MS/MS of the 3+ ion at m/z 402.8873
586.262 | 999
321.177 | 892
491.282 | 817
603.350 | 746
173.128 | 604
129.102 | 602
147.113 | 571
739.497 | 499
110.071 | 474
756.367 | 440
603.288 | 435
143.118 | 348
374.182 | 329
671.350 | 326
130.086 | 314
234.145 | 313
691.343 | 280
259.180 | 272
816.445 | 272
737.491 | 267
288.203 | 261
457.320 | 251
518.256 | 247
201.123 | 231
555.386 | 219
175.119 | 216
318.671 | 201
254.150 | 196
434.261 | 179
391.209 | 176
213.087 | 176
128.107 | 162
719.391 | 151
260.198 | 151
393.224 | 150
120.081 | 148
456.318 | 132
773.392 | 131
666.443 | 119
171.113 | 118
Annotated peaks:
* 147.113 = y1
* 234.145 = y2
* 321.177 = y3
* 434.261 = y4
* 491.282 = y5
* 719.391 = y7
* 816.445 = y8
* 254.150 = b2
* 391.209 = b3
* 603.288 = b5
* 773.392 = b7
* 129.102 = y1-H2O
* 130.086 = y1-NH3
* 374.182 = b3-NH3
* 586.262 = b5-NH3
* 756.367 = b7-NH3
* 143.118 = internal IG-CO
* 171.113 = internal IG
* 173.128 = internal IS-CO
* 201.123 = internal IS
* 213.087 = internal PD
* 110.071 = Imm-H
Suggested sequence: [+26.0157]-QVHPDIGISSK (more likely than not)
Observed mass: 1205.640 Da

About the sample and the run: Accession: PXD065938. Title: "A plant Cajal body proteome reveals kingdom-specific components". Species sampled: Nicotiana benthamiana. Conditions of this sample: material: leaf nuclear fractions and isolated Cajal bodies; extract: fluorescence-activated sorted nuclei and particles, crosslink reversed; method: label-free, Orbitrap Exploris 480, top20 HCD; pooled peak list. Enzymatic digestion was performed using trypsin. The peak lists were processed by MaxQuant, which moves fragments of known charge to their 1+ m/z.